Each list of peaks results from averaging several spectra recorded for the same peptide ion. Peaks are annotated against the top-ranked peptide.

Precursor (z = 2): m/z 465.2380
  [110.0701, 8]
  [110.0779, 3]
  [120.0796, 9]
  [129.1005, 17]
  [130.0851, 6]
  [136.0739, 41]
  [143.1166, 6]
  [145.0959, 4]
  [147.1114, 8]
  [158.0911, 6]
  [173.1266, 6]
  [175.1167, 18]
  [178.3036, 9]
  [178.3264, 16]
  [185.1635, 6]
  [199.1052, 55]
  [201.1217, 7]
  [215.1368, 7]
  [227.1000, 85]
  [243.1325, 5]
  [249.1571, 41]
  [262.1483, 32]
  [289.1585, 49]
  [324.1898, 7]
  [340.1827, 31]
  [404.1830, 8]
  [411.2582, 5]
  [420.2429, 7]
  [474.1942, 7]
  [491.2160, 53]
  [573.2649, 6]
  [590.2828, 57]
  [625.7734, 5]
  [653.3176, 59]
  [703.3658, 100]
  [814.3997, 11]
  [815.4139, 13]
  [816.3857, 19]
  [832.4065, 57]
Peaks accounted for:
y1	175.12
y3	289.16
y4	404.18
y5	491.22
y6	590.28
y7	703.37
y8	832.41
b2	227.10
b3	340.18
y1-NH3	158.09
y8-H2O	814.40
a2	199.11
int. EL-CO	215.14
int. EL	243.13
Proposed peptides:
- PELVSDGGR | very high
PTMs: none
Formula: C38H64N12O15
Theoretical neutral mass: 928.4614 Da
Intensity explained: 61%
Bonds covered: 7 of 8
Organism: Escherichia coli
Order not fixed by the main ion series: none

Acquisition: Sample: Escherichia coli. Fragmentation: HCD.